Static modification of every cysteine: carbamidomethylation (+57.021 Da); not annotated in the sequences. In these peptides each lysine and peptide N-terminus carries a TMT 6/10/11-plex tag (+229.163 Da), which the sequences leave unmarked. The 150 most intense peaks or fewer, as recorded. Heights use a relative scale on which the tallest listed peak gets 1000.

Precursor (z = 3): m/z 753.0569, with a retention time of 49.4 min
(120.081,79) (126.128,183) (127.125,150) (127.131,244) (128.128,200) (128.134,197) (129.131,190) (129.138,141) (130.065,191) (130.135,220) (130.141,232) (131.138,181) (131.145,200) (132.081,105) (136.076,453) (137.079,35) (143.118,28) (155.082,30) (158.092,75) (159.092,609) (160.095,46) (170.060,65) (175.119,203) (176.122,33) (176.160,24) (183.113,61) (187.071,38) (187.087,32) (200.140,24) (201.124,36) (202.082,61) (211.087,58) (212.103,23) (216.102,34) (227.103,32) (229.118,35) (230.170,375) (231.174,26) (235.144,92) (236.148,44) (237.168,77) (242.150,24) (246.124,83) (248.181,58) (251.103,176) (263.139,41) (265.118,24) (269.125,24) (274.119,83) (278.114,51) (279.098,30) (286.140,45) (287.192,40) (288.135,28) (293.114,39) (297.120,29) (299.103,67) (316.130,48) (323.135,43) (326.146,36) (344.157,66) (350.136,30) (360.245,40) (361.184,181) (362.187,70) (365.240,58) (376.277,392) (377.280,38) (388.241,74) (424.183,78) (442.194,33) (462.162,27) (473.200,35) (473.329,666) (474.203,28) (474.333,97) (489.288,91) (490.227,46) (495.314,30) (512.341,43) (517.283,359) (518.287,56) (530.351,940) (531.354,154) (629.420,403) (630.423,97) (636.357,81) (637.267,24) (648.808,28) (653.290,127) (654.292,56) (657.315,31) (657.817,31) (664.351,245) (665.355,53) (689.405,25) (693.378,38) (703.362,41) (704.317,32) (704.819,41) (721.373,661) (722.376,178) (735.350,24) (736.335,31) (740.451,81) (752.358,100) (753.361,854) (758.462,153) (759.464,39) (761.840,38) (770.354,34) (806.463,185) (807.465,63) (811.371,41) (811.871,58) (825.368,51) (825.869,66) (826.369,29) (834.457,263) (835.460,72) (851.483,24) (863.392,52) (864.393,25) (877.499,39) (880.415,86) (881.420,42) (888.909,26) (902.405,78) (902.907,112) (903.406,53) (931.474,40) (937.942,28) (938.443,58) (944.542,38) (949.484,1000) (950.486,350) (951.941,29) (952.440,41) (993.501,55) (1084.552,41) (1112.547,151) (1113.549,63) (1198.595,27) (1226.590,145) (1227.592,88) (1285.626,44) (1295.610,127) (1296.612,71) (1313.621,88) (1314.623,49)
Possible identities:
#1 GTEFGIDYNSWEVGPK: 99%
Monoisotopic mass: 2256.1468 Da
Backbone bonds with an ion: 15 of 15
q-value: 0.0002
Protein: Protein AAR2 homolog (Aar2, A0A0G2K0P7)
Organism: Rattus norvegicus
Neutral mass: 2256.149 Da
Stretches of unproven order: none
Ions assigned: y1 (376.28), y2 (473.33), y2²⁺ (237.17), y3 (530.35), y4 (629.42), y5 (758.46), y6 (944.54), b1 (287.19), b2 (388.24), b3 (517.28), b4 (664.35), b5 (721.37), b6 (834.46), b7 (949.48), b8 (1112.55), b9 (1226.59), b10 (1313.62), y3-H2O (512.34), y5-H2O (740.45), b5-H2O (703.36), b7-H2O (931.47), b10-H2O (1295.61), a2 (360.25), a3 (489.29), a4 (636.36), a5 (693.38), a6 (806.46), a8 (1084.55), a9 (1198.60), a10 (1285.63), int. GP (155.08), int. ID-CO (201.12), int. NS (202.08), int. ID (229.12), int. SW-CO (246.12), int. DY-CO (251.10), int. SW (274.12), int. YN (278.11), int. DY (279.10), int. GID (286.14), int. WE-CO (288.14), int. WE (316.13), F immonium (120.08), Y immonium (136.08), W immonium (159.09), cleaved tag (230.17), reporter ion (126.13), reporter ion (127.13), reporter ion (127.13), reporter ion (128.13), reporter ion (128.13), reporter ion (129.13), reporter ion (129.14), reporter ion (130.14), reporter ion (130.14), reporter ion (131.14), reporter ion (131.15), Y immonium isotope (137.08), W immonium isotope (160.10), cleaved tag isotope (231.17), y1 isotope (377.28), y2 isotope (474.33), b3 isotope (518.29), y3 isotope (531.35), y4 isotope (630.42), b4 isotope (665.36), b5 isotope (722.38), y5 isotope (759.46), a6 isotope (807.47), b6 isotope (835.46), b7 isotope (950.49), b8 isotope (1113.55), b9 isotope (1227.59), b10-H2O isotope (1296.61), b10 isotope (1314.62)

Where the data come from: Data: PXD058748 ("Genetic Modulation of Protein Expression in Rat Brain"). Species sampled: Rattus norvegicus. Conditions of this sample: material: whole brain. The proteins were cleaved with trypsin. Instrument and fragmentation method: Orbitrap Fusion, HCD.